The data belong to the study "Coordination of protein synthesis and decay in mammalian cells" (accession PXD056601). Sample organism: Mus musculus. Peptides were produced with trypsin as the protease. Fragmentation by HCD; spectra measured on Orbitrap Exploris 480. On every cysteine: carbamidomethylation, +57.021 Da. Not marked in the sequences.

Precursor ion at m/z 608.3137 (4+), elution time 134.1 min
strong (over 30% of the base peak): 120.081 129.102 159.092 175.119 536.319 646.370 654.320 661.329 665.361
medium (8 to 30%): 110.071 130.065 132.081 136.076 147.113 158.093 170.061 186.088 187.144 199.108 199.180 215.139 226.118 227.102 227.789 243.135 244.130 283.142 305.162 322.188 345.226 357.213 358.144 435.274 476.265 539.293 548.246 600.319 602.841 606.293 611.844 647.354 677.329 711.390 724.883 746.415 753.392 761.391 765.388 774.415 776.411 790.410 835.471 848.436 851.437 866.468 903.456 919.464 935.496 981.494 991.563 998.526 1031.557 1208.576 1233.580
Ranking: {"GRPLDDVIDKLPEMWETLFR": 0.90}
Theoretical neutral mass: 2429.2413 Da; Cleavages seen: 14 of 19; Order taken from the database: G1-D5, P12-E13
Fragment ions:
y1 175.119
y2 322.188
y3 435.274
y4 536.319
y5 665.361
y6 851.437
y9 1208.576
y10^2 661.329
b5 539.293
b6 654.320
b7 753.392
b8 866.468
b9 981.494
b11^2 611.844
b13^2 724.883
b14^2 790.410
y1-NH3 158.093
y2-NH3 305.162
y5-H2O 647.354
b11-H2O^2 602.841
TL-CO internal 187.144
PE-CO internal 199.108
TL internal 215.139
PE internal 227.102
DK internal 244.130
IDK internal 357.213
PEM internal 358.144
immonium F 120.081
immonium W 159.092
Likely co-fragmented peptide: RFDEILEASDGIMVAR, charge 3, m/z 607.98; its peaks: y3 345.226, y4 476.265, b4 548.246, y6 646.370, b6 774.415, b7 903.456, y9 919.464, b11 1233.580